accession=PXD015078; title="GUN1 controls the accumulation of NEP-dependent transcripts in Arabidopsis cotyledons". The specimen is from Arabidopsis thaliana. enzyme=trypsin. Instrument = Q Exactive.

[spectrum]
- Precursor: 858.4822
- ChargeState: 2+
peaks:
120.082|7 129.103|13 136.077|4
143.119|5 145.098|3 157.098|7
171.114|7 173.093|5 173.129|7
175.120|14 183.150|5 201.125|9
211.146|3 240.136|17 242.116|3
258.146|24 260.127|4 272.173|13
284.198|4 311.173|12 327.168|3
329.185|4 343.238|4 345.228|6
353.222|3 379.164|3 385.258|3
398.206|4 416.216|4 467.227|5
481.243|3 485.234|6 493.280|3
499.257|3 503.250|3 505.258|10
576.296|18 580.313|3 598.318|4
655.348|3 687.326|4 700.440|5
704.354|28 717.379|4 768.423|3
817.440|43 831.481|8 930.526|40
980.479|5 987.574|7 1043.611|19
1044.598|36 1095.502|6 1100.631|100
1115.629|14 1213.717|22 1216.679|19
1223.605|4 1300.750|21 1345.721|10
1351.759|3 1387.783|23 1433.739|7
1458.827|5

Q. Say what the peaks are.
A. 175.120: y1 | 345.228: y3 | 505.258: y4 | 576.296: y5 | 704.354: y6 | 817.440: y7 | 930.526: y8 | 1043.611: y9 | 1100.631: y10 | 1213.717: y11 | 1300.750: y12 | 1387.783: y13 | 1458.827: y14 | 157.098: b2 | 258.146: b3 | 329.185: b4 | 416.216: b5 | 503.250: b6 | 687.326: y6-NH3 | 240.136: b3-H2O | 311.173: b4-H2O | 398.206: b5-H2O | 485.234: b6-H2O | 598.318: b7-H2O | 655.348: b8-H2O | 768.423: b9-H2O | 129.103: a2 | 143.119: internal IG-CO | 145.098: internal TA-CO | 171.114: internal IG | 173.093: internal TA | 173.129: internal VT-CO | 201.125: internal VT | 242.116: internal TAS-H2O | 260.127: internal TAS | 284.198: internal IGL

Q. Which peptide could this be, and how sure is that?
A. GVTASSIGLLLQAC[+57.0215]GLR 99%

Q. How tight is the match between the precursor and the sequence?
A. We calculate m/z 858.4773, so the error is +5.7 ppm.

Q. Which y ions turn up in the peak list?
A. y1, y3, y4, y5, y6, y7, y8, y9, y10, y11, y12, y13 and y14.

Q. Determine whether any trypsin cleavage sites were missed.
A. Missed cleavages: none.

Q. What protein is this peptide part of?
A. CTP synthase (C24_LOCUS12424, A0A5S9XBQ0), residues 30 to 46; number of other genes with the same peptide: 2.